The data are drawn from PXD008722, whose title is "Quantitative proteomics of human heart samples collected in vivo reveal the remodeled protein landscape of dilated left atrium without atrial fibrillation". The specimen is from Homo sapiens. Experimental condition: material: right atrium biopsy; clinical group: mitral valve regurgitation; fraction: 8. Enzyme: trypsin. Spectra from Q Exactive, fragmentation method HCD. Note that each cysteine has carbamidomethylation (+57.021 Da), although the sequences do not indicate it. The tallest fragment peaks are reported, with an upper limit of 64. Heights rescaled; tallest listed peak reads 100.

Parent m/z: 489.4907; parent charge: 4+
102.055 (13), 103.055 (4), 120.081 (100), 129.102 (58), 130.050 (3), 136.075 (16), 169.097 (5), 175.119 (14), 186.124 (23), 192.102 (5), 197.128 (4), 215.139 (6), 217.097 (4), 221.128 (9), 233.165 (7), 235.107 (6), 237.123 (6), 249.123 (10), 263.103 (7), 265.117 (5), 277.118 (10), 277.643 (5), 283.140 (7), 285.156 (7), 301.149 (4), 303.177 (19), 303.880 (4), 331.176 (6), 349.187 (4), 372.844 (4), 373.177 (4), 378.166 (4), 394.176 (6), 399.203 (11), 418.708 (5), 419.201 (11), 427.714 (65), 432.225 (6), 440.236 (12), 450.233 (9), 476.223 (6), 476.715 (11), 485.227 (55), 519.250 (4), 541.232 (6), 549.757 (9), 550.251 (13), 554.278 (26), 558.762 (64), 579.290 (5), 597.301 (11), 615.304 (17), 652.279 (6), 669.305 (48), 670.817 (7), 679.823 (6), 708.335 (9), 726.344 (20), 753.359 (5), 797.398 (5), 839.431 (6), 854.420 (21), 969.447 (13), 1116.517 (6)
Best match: GKYTFEIFDGKDNHQR
Confidence: 99%
Mods: none
Monoisotopic mass: 1953.9333 Da
Precursor error: +0.2 ppm
Explained intensity: 86%
Bond coverage: 14 of 15
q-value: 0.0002
Source protein: Myomesin-2 (MYOM2, P54296)
Protein's organism: Homo sapiens
Order not shown by the fragments: G1-K2
Peaks accounted for:
mz,ion
102.055,imm(E)
120.081,imm(F)
136.075,imm(Y)
169.097,b2-NH3
175.119,y1
186.124,b2
221.128,TF-CO internal
235.107,FD-CO internal
237.123,YT-CO internal
249.123,TF internal
263.103,FD internal
265.117,YT internal
277.118,FE internal
277.643,y4 2+
301.149,DGK internal
303.177,y2
331.176,b3-H2O
349.187,b3
372.844,y9 3+
373.177,y9 3+ isotope
378.166,TFE internal
399.203,y6 2+
418.708,y7-H2O 2+
419.201,y7-NH3 2+
427.714,y7 2+
432.225,b4-H2O
440.236,y3
450.233,b4
476.223,y8-H2O 2+
476.715,y8-NH3 2+
485.227,y8 2+
541.232,YTFE internal
549.757,y9-H2O 2+
550.251,y9-NH3 2+
554.278,y4
558.762,y9 2+
579.290,b5-H2O
597.301,b5
615.304,y10 2+
652.279,y5-NH3
669.305,y5
670.817,y11-H2O 2+
679.823,y11 2+
708.335,b6-H2O
726.344,b6
753.359,y12 2+
797.398,y6
839.431,b7
854.420,y7
969.447,y8
1116.517,y9